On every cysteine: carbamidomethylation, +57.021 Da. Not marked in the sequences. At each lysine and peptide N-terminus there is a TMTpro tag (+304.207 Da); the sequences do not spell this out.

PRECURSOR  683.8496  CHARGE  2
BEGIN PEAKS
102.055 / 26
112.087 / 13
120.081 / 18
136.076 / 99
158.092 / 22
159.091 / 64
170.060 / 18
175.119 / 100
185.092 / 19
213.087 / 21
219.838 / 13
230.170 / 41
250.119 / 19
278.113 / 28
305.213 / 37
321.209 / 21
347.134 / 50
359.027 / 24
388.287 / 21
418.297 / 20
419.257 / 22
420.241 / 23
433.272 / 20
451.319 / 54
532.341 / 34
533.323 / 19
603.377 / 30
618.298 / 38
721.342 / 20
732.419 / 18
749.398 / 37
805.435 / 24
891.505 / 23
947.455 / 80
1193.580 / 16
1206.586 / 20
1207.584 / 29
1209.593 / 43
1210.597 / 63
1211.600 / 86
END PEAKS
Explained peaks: y1 +R at 175.119; y4 +WQE at 618.298; y7 +LSE at 947.455; b1 +D at 420.241; b2 +L at 533.323; b4 +SE at 749.398; y1-NH3 at 158.092; imm E at 102.055; imm R-NH3 at 112.087; imm W at 159.091; cleaved tag at 305.213
Sequence: DLSEWQER, probable, 95%
Theoretical neutral mass: 1365.6849 Da
Mass error: -0.2 ppm
Intensity explained: 33%
Cleavages seen: 4 of 7

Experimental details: The origin of the sample is Arabidopsis thaliana. The sample: material: seedlings; medium: MS solid medium. Proteins were digested with trypsin. How were the spectra acquired? On Q Exactive HF, using HCD.